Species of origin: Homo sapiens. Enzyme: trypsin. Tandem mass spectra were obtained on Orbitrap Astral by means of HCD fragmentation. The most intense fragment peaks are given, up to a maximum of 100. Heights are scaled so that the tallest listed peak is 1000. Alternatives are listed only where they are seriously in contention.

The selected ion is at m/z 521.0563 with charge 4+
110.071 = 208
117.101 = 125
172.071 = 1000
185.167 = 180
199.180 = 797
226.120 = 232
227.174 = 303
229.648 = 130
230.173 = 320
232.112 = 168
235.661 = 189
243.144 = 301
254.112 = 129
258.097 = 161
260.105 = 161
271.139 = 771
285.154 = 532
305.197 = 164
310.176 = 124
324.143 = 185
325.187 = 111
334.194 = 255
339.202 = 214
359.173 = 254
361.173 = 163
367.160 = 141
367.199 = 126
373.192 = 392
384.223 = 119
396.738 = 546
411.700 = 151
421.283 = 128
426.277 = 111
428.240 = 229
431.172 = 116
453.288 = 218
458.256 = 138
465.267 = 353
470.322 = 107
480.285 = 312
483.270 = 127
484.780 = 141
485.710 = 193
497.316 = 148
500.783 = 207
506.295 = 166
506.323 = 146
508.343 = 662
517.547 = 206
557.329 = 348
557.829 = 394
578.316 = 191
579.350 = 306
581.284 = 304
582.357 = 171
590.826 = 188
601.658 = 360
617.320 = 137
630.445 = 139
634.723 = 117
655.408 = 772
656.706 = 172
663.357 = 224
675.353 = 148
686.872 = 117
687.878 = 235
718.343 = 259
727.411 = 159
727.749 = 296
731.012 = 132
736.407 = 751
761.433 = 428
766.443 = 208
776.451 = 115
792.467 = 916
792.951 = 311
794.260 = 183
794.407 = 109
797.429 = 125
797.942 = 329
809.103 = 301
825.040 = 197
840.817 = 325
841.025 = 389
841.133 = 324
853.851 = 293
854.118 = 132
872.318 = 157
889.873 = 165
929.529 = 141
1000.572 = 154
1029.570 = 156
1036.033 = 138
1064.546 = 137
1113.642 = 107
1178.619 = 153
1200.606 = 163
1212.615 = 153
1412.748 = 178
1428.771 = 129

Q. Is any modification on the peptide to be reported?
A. Yes, this peptide carries carbamidomethylation on C8 and a TMTpro tag on K16.

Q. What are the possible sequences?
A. LLGNVLVC(+57.02)VLAHHFGK(+304.21) - very strong

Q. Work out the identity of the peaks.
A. 110.07 immonium H, 199.18 a2, 227.17 b2, 271.14 internal GNV, 285.15 internal LGN, 334.19 y6+++, 359.17 internal VC(+57.02)V, 373.19 internal LVC(+57.02), 384.22 internal LGNV, 396.74 y4++, 458.26 y9+++, 465.27 y5++, 480.29 b5-NH3, 497.32 b5, 500.78 y6++, 508.34 y2, 557.33 y7++, 557.83 y7++ 13C, 655.41 y3, 656.71 y15+++, 686.87 y9++, 736.41 y10++, 792.47 y4, 792.95 y11++, 929.53 y5, 1000.57 y6, 1113.64 y7

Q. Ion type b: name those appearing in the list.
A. b2 and b5.

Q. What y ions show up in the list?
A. y2, y3, y4, y5, y6, y7, y9, y10, y11 and y15.

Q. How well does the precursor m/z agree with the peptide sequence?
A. Calculated m/z 521.0558 implies an error of +1.0 ppm.